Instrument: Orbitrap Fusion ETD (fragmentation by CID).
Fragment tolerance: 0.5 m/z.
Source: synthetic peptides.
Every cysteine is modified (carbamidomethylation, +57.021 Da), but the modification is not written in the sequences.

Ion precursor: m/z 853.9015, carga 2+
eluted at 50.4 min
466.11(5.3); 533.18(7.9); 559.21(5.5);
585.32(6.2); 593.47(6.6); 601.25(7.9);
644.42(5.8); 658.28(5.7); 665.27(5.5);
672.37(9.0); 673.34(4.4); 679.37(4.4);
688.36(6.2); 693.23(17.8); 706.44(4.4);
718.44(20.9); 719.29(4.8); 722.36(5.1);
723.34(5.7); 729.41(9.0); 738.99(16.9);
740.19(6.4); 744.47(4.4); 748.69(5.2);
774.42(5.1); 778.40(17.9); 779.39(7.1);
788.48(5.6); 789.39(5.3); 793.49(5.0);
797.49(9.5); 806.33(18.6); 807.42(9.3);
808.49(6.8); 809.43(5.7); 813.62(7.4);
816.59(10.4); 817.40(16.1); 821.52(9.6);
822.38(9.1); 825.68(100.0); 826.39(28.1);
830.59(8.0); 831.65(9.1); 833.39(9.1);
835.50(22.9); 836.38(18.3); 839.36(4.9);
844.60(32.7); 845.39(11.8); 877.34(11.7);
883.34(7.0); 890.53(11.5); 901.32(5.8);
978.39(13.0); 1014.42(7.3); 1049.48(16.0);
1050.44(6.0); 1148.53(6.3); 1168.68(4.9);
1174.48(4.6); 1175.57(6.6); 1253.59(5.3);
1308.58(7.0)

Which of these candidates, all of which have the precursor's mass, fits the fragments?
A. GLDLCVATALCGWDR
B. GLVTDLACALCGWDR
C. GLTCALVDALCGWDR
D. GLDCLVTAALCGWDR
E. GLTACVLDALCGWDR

The answer is A, GLDLCVATALCGWDR.

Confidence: 99%
Ions assigned: 825.68: y14²⁺; 844.60: p-H2O²⁺; 806.33: y6; 693.23: y5; 1049.48: y9; 978.39: y8; 877.34: y7; 816.59: y14-H2O²⁺; 807.42: y6 isotope; 729.41: b7; 533.18: y4; 1014.42: b10; 883.34: b9-H2O; 1308.58: y11; 1148.53: y10; 1050.44: y9 isotope; 901.32: b9; 658.28: b6; 559.21: b5; 1174.48: b11